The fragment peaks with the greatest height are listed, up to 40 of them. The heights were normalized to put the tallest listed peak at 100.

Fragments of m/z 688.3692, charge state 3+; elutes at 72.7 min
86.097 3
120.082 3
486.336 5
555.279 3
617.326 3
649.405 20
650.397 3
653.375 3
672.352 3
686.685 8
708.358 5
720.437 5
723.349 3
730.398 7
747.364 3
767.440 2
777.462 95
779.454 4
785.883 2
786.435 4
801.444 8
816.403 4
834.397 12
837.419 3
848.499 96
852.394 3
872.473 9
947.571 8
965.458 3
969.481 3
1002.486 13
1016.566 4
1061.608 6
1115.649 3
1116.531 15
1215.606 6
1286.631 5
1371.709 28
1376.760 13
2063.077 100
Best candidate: LKESTGMSPANVAGAYVIVR
Confidence in the match: very likely, 90%
PTMs: none; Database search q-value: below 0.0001; Order not shown by the fragments: L1-M7, P9-A10, V17-R20
Ions assigned:
| m/z | ion |
|---|---|
| 486.336 | y4 |
| 649.405 | y5 |
| 720.437 | y6 |
| 777.462 | y7 |
| 848.499 | y8 |
| 947.571 | y9 |
| 1061.608 | y10 |
| 747.364 | b7 |
| 834.397 | b8 |
| 1002.486 | b10 |
| 1116.531 | b11 |
| 1215.606 | b12 |
| 1286.631 | b13 |
| 816.403 | b8-18 |
| 2063.077 | precursor |
| 86.097 | immonium L/I |

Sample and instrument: Sample organism: Pseudomonas fluorescens. Pseudomonas fluorescens isolates from an apple packhouse that inhibit Listeria on solid media were profiled by whole-cell lysate proteomics to compare secretion system proteins, especially the type VI secretion system, among strains. Four strains were analysed. Conditions of this sample: material: cells; medium: BHI broth; time: 24 h growth; extract: whole-cell lysate, tryptic digest. Enzyme used for proteolysis: trypsin. Run on TripleTOF 6600.